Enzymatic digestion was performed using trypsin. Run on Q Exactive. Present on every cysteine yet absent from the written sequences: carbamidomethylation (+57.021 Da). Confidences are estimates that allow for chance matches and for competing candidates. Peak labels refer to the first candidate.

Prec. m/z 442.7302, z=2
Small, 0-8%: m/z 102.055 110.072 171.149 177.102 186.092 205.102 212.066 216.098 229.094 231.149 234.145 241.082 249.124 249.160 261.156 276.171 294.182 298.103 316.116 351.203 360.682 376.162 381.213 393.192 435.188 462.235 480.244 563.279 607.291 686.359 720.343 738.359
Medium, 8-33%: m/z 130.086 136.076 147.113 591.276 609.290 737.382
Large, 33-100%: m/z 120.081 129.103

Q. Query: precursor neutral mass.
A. 883.446 Da, where the mass equals 2 times (m/z − 1.00728).

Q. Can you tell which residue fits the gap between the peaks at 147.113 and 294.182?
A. Observed 147.069, residue mass 147.068, matched to phenylalanine (F).

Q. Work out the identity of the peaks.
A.
- y1, 147.113
- y2, 294.182
- y3, 351.203
- y4, 480.244
- y5, 609.290
- y6, 737.382
- b2, 276.171
- b5, 591.276
- y1-H2O, 129.103
- y1-NH3, 130.086
- y4-H2O, 462.235
- y6-NH3²⁺, 360.682
- b6-H2O, 720.343
- a5, 563.279
- internal-EEG-H2O, 298.103
- internal-EEG, 316.116
- immonium E, 102.055
- immonium F, 120.081

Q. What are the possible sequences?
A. FKEEGFK (99%)

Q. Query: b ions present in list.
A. b2 and b5.

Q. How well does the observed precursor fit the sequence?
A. +2.1 ppm, based on a calculated m/z of 442.7293.

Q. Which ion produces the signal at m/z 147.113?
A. mz=147.113; ion=y1; description=the last residue (K), charge 1+